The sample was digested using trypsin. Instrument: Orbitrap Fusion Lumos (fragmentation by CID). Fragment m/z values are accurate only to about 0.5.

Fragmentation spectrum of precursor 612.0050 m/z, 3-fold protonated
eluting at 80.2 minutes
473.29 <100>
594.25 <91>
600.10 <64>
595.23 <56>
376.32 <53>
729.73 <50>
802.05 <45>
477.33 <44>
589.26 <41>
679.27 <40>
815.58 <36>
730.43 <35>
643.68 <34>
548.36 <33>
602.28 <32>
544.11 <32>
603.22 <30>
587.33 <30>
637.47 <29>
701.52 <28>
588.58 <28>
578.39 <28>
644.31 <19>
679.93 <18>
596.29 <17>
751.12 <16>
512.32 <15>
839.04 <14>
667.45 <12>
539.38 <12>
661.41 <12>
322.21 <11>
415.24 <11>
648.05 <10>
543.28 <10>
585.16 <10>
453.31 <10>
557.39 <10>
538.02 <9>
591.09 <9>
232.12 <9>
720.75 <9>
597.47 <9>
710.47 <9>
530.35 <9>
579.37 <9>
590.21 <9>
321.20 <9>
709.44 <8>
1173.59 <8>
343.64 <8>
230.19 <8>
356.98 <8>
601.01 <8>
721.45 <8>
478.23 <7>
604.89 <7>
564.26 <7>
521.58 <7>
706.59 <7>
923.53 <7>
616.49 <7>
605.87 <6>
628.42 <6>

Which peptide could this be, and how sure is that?
SVEVQGETETIIATK[+229.1629] (0.99)

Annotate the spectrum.
376.32 -> y1 | 415.24 -> b4 | 477.33 -> y2 | 478.23 -> y2 iso1 | 530.35 -> y3-H2O | 543.28 -> b5 | 548.36 -> y3 | 578.39 -> b11-H2O 2+ | 587.33 -> b11 2+ | 637.47 -> y10-H2O 2+ | 643.68 -> b12 2+ | 661.41 -> y4 | 679.27 -> b13 2+ | 701.52 -> y11-H2O 2+ | 710.47 -> y11 2+ | 729.73 -> b14 2+ | 751.12 -> y12-H2O 2+ | 1173.59 -> b11

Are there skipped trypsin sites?
The peptide contains none.

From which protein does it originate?
General vesicular transport factor p115 (USO1, O60763), residues 828 to 842.